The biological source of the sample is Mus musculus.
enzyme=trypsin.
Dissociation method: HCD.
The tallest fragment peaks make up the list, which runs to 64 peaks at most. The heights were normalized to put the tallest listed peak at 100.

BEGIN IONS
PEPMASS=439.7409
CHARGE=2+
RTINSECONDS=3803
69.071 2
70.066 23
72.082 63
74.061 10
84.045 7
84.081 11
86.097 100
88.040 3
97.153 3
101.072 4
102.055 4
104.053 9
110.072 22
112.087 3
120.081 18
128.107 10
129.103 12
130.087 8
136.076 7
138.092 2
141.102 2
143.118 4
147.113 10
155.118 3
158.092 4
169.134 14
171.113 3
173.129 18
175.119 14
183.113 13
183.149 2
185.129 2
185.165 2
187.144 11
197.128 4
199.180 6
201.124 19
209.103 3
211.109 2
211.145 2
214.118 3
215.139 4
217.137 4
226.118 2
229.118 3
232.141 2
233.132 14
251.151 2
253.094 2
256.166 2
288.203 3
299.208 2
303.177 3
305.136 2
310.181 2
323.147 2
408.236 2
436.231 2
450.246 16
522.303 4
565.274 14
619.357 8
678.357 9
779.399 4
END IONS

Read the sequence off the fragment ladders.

Precursor (2+) at m/z 439.7409: neutral mass 877.467 Da.

y ions: C-terminus first, starting mass water plus a proton (19.018):
y1 175.119: +156.101 = R
y2 232.141: +57.022 = G
y3 303.177: +71.036 = A
y4 450.246: +147.069 = F
y5 565.274: +115.028 = D
y6 678.357: +113.083 = L/I
y7 779.399: +101.042 = T
Spacing between the final y ion and MH+: 99.08 = V

The sequence assigned to this spectrum is VTIDFAGR, and its computed mass is 877.466 Da. The masses do not tell L from I, so that choice is not read from the ladders.

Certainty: 99%
Identified fragments:
72.082,Imm-V
74.061,Imm-T
86.097,Imm-L/I
88.040,Imm-D
112.087,Imm-R-NH3
120.081,Imm-F
158.092,y1-NH3
173.129,a2
175.119,y1
183.113,b2-H2O
187.144,int TI-CO
197.128,int TI-H2O
201.124,b2
215.139,int TI
229.118,int ID
232.141,y2
303.177,y3
450.246,y4
565.274,y5
678.357,y6
779.399,y7